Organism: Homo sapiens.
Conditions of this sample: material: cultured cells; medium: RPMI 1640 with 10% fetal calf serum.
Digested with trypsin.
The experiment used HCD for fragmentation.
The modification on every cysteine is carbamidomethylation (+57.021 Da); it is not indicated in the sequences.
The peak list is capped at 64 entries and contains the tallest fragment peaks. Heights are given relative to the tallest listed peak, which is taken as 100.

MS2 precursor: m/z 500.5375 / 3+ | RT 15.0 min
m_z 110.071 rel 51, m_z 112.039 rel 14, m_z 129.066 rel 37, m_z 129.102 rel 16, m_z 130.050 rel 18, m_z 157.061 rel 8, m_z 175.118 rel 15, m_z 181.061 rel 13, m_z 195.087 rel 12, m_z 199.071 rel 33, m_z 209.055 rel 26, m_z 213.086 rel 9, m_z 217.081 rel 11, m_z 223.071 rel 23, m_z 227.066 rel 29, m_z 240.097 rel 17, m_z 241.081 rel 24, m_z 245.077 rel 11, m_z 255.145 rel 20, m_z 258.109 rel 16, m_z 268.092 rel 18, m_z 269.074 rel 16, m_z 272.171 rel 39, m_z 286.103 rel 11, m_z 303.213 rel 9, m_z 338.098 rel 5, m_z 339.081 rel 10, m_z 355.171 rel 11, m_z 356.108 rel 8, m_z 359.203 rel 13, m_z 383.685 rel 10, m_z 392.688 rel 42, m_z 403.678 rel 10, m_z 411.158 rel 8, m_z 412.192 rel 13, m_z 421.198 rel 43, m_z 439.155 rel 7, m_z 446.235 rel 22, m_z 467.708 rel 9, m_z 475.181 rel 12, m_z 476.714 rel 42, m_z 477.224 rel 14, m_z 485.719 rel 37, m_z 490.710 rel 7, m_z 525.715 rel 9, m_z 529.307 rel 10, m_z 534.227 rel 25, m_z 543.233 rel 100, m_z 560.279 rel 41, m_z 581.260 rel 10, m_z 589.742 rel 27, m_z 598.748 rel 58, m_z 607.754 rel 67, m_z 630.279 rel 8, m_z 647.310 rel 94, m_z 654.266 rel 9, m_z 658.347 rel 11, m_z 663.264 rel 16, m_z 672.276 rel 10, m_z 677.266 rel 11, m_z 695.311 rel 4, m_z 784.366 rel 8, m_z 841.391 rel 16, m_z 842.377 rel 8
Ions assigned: 110.071 [immonium H], 129.066 [a1], 157.061 [b1], 175.118 [y1], 195.087 [int(GH)], 217.081 [int(ED-CO)], 227.066 [int(ED-H2O)], 245.077 [int(ED)], 255.145 [y2-NH3], 258.109 [a2], 268.092 [b2-H2O], 269.074 [b2-NH3], 272.171 [y2], 286.103 [b2], 359.203 [y3], 383.685 [y7-H2O(2+)], 392.688 [y7(2+)], 411.158 [int(EGHS)], 412.192 [y8-H2O(2+)], 421.198 [y8(2+)], 439.155 [int(DEGH)], 446.235 [y4], 476.714 [y9-H2O(2+)], 485.719 [y9(2+)], 534.227 [y10-H2O(2+)], 543.233 [y10(2+)], 560.279 [y5], 598.748 [y11-H2O(2+)], 607.754 [y11(2+)], 630.279 [y6-NH3], 647.310 [y6], 663.264 [y12-H2O(2+)], 672.276 [y12(2+)], 784.366 [y7], 841.391 [y8]
Likeliest peptide: [Acetyl]-NEEDEGHSNSSPR
Estimated confidence: high
Close rivals: nothing close
Mods: acetylation on the N-terminus
Chemical formula: C57H86N20O28
Precursor mass error: -0.9 ppm
Intensity explained: 71%
Cleavages seen: 12 of 12
Source protein: Heterogeneous nuclear ribonucleoprotein D0 (HNRNPD, Q14103)
Protein's organism: Homo sapiens
Neutral mass: 1498.591 Da